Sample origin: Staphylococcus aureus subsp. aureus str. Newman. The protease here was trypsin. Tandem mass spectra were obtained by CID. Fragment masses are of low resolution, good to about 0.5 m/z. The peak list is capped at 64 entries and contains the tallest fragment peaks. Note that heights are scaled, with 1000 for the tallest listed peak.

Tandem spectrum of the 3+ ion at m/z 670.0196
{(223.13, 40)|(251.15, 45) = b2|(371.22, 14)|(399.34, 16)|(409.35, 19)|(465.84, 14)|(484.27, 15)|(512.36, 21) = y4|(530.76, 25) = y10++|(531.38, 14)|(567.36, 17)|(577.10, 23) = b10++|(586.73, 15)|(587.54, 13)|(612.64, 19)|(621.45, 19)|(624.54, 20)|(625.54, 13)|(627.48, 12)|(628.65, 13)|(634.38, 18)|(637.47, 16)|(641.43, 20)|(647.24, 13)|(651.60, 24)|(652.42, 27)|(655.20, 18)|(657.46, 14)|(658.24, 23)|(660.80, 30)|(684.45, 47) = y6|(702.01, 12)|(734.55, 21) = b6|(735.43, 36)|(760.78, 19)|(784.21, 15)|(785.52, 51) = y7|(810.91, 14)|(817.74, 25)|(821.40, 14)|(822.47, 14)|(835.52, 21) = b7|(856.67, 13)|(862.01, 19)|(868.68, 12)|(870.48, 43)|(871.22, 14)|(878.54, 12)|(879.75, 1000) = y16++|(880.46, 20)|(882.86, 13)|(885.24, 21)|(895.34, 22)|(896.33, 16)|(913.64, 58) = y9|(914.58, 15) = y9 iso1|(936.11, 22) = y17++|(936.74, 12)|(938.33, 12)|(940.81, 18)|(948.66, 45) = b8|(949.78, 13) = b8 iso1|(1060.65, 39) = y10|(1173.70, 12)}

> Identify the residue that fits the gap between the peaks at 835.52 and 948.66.
The two peaks differ by 113.14; this matches leucine or isoleucine (L/I), residue mass 113.08.

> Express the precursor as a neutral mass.
The neutral mass is 2007.037 Da, from (m/z − 1.00728) × 3.

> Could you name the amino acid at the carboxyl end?
Arginine, written R.

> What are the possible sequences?
HIPC[+57.0215]LITIFGATGDLSHR, probability 99%

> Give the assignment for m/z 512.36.
That's y4 at m/z 512.36, in other words the last 4 residues (LSHR), charge 1+.

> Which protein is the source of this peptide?
Glucose-6-phosphate 1-dehydrogenase (zwf, A0A0H3KGM7), residues 7 to 24.

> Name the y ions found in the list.
y4, y6, y7, y9, y10, y16 and y17.